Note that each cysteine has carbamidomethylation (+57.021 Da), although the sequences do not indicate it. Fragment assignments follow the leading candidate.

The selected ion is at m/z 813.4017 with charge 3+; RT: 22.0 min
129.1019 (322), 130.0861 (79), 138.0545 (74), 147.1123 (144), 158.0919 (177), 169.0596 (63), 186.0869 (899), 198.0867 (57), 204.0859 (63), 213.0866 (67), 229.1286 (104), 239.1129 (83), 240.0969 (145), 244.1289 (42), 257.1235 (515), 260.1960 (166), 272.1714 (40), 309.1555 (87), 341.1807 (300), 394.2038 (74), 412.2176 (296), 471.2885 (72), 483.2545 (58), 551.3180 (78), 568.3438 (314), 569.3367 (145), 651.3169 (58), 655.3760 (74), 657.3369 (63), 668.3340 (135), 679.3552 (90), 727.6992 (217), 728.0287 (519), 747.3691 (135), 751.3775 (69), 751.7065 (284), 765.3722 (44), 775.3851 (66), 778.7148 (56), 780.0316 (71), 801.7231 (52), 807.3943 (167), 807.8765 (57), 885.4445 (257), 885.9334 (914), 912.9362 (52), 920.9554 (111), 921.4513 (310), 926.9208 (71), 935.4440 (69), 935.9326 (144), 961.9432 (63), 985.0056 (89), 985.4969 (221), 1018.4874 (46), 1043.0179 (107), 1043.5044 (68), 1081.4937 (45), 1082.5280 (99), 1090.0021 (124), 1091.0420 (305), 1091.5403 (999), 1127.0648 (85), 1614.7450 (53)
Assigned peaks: 129.1019: y1-H2O+ | 130.0861: y1-NH3+ | 147.1123: y1+ | 158.0919: a2+ | 169.0596: b2-NH3+ | 186.0869: b2+ | 213.0866: internal PD | 229.1286: a3+ | 239.1129: b3-H2O+ | 240.0969: b3-NH3+ | 244.1289: internal DK | 257.1235: b3+ | 260.1960: y2+ | 309.1555: internal PPN | 341.1807: internal PDK | 412.2176: internal APDK | 471.2885: y4+ | 551.3180: y5-NH3+ | 568.3438: y5+ | 655.3760: y6+ | 668.3340: b7+ | 679.3552: y13++ | 728.0287: y22+++ | 747.3691: b8-H2O+ | 751.7065: y23+++ | 765.3722: y15++ | 775.3851: y24+++ | 807.3943: parent-H2O+++ | 885.9334: y18++ | 912.9362: y19-NH3++ | 921.4513: y19++ | 926.9208: b20-H2O++ | 935.9326: b20++ | 985.4969: y20++ | 1043.0179: y21++ | 1081.4937: b12+ | 1082.5280: y22-H2O++ | 1090.0021: b23++ | 1091.5403: y22++ | 1127.0648: y23++
ID: NAAPDKAPGSGDRVSGSSQ[Deamidated]SPPNLK (secure)
Monoisotopic mass: 2437.1833 Da
Precursor error: -0.0 ppm
Share of listed intensity explained: 80%
Bond coverage: 14 of 24
Precursor neutral mass: 2437.183 Da
Order taken from the database: P8-S10, G11-D12, R13-Q19, P22-N23

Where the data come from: Material from Homo sapiens was analysed. Sample conditions: material: ejaculated spermatozoa. Digest: trypsin. Which fragmentation method? HCD.